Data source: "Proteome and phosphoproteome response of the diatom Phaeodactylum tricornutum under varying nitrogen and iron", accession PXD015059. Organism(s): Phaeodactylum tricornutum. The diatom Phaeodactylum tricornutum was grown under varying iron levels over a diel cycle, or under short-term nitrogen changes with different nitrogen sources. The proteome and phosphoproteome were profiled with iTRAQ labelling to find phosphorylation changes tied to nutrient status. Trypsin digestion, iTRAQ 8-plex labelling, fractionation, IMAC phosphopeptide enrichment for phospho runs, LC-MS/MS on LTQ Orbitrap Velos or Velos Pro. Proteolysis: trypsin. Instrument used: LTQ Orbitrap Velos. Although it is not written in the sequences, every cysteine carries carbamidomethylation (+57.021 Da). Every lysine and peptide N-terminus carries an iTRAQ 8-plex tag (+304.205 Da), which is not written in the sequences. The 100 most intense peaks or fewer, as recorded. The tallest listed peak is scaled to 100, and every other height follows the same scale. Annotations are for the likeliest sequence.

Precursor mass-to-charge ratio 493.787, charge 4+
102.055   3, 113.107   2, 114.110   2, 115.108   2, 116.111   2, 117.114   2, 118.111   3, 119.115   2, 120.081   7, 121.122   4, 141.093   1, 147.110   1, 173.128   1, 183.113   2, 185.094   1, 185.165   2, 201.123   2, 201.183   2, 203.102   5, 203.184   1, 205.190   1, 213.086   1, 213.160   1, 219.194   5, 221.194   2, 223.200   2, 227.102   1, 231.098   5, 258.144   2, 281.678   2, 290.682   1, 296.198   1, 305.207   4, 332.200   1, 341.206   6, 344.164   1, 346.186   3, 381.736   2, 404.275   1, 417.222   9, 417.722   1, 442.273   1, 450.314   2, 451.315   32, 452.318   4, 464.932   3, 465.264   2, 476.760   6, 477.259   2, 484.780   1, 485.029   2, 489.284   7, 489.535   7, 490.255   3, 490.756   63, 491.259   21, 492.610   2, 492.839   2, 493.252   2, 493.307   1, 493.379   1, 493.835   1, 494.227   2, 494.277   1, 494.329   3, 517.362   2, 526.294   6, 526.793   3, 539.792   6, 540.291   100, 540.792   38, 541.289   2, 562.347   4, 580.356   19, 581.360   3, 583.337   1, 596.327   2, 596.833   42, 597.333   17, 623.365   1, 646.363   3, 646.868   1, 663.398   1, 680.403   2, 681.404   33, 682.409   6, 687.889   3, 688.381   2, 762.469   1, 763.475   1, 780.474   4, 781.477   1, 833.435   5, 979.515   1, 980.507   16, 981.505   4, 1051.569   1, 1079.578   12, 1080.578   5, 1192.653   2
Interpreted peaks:
y1+: 451.315
y2+: 580.356
y2++: 290.682
y3+: 681.404
y3++: 341.206
y4+: 780.474
b3++: 346.186
b5+: 833.435
b5++: 417.222
b6+: 980.507
b6++: 490.756
b7+: 1079.578
b7++: 540.291
b8+: 1192.653
b8++: 596.833
b9++: 646.363
y2-H2O+: 562.347
y2-H2O++: 281.678
y3-H2O+: 663.398
y3-H2O++: 332.200
y4-H2O+: 762.469
y4-H2O++: 381.736
b10-H2O++: 687.889
b10-NH3++: 688.381
p-H2O++++: 489.284
p-NH3++++: 489.535
VT-CO internal: 173.128
VT-H2O internal: 183.113
VL-CO internal: 185.165
VT internal: 201.123
TE-CO internal: 203.102
TE-H2O internal: 213.086
VL internal: 213.160
TE internal: 231.098
imm. E: 102.055
reporter: 113.107
reporter: 114.110
reporter: 115.108
reporter: 116.111
reporter: 117.114
reporter: 118.111
reporter: 119.115
reporter: 121.122
b5++ 13C: 417.722
y1+ 13C: 452.318
b6++ 13C: 491.259
b7++ 13C: 540.792
b7++ 13C2: 541.289
y2+ 13C: 581.360
b8++ 13C: 597.333
b9++ 13C: 646.868
y3+ 13C: 682.409
y4-H2O+ 13C: 763.475
y4+ 13C: 781.477
b6+ 13C: 981.505
b7+ 13C: 1080.578
Top candidate: RDDAAFVLVTEK 99%
Formula: C74[13C]14H146N22[15N]2O26
Share of listed intensity explained: 84%
Backbone bonds with an ion: 8 of 11
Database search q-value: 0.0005
Precursor neutral mass: 1971.119 Da
Order not shown by the fragments: R1-D3